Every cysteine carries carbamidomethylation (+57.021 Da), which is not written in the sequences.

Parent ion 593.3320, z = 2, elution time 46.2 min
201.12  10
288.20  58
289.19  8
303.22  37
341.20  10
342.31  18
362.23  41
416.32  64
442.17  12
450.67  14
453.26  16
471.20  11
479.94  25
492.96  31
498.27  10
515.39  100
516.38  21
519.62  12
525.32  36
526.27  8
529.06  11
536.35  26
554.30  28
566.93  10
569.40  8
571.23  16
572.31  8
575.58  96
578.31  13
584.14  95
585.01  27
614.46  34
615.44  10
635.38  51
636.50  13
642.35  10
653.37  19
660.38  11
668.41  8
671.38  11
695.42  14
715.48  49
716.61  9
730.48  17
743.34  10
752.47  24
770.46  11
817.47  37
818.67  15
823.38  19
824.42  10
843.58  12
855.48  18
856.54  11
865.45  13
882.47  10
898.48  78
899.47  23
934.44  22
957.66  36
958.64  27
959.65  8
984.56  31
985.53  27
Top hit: EVGGQTVVIQR (confidence 0.99)
Mods: none; Formula: C50H88N16O17; Precursor error: -1.6 ppm; Matched intensity: 41%; Backbone bonds with an ion: 8 of 10; Protein's organism: Myxococcus xanthus; Neutral mass: 1184.649 Da; Residues the ladder does not order: Q10-R11
Annotation: 515.39 y4 | 584.14 precursor-H2O(2+) | 416.32 y3 | 715.48 y6 | 303.22 y2 | 957.66 y9 | 614.46 y5 | 554.30 b6-H2O | 958.64 y9 iso1 | 752.47 b8-H2O | 516.38 y4 iso1 | 653.37 b7-H2O | 453.26 b5-H2O | 865.45 b9-H2O | 843.58 y7 | 770.46 b8 | 529.06 y10(2+) | 471.20 b5 | 671.38 b7 | 615.44 y5 iso1 | 201.12 a2 | 716.61 y6 iso1

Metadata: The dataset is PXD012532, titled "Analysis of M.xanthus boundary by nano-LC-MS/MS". The biological source of the sample is Myxococcus xanthus DK 1622. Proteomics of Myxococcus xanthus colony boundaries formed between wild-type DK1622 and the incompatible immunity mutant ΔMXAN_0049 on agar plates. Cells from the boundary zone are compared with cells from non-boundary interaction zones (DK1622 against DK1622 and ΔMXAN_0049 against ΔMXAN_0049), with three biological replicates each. Experimental condition: strain: DK1622; material: colony cells from interaction zone; medium: CTT agar (1.5%); pairing: wild type with wild type (non-boundary); genotype: wild type. Digestion of the proteins employed trypsin. Precursors were fragmented using CID; instrument: LTQ Orbitrap Velos. Fragment tolerance: 0.5 m/z.